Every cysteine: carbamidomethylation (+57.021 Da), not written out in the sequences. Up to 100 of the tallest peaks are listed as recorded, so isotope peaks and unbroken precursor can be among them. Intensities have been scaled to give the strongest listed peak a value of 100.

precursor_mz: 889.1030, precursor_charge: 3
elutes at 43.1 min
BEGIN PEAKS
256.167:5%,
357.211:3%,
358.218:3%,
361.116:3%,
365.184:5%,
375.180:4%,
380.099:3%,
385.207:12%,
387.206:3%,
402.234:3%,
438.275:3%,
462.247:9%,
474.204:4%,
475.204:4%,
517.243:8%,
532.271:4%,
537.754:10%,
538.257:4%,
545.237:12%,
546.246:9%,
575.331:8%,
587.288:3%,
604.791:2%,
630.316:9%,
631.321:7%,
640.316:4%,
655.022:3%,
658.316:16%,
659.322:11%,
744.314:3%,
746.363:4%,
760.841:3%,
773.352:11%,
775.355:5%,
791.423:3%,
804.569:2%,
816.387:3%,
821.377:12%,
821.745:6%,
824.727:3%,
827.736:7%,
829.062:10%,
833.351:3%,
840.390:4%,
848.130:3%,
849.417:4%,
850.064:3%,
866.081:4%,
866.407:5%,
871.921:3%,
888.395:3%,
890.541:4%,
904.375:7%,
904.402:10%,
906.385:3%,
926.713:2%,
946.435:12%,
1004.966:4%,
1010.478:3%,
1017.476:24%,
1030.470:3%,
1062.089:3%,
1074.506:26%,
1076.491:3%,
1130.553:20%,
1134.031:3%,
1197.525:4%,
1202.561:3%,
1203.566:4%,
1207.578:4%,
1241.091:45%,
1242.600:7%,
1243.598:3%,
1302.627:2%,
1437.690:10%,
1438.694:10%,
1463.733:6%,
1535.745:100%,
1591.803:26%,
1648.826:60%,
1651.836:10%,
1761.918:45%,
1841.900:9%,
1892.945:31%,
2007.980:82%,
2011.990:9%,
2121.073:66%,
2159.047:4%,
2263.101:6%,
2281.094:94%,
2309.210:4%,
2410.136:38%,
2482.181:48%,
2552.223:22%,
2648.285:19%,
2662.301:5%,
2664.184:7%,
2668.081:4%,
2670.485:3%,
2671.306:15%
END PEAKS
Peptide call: LAAECLDMLIPHVQPGVSSDELDR
Estimated confidence: 0.99
Error: -0.6 ppm
Bond coverage: 15 of 23
From protein: Methionine aminopeptidase (map, A0A0H3C9X3)
Location: 35-58
Observed mass: 2664.287 Da
Order not fixed by the main ion series: P11-V13, P15-V17, S18-D20, L22-R24
Annotation: 256.167: b3, 357.211: a4, 358.218: MLI internal, 361.116: AEC internal, 385.207: b4, 462.247: PHVQ internal, 474.204: AECL internal, 517.243: a5, 532.271: y4, 537.754: y10²⁺, 538.257: y10²⁺+i, 545.237: b5, 546.246: b5+i, 640.316: b6-H2O, 658.316: b6, 659.322: b6+i, 773.352: b7, 821.377: y7, 827.736: y22³⁺, 904.402: b8, 1017.476: b9, 1074.506: y10, 1130.553: b10, 1202.561: y11, 1203.566: y11+i, 1241.091: y22²⁺, 1463.733: b13, 1535.745: y14, 1591.803: b14, 1648.826: y15, 1761.918: y16, 1892.945: y17, 2007.980: y18, 2121.073: y19, 2263.101: b21, 2281.094: y20, 2410.136: y21, 2552.223: y23

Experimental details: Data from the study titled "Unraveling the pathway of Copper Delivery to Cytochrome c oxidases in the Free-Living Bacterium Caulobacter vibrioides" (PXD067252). The sample under study is from Caulobacter vibrioides NA1000. The sample: strain: NA1000; material: whole cells. The proteins were cleaved with trypsin. Data were collected on timsTOF Pro.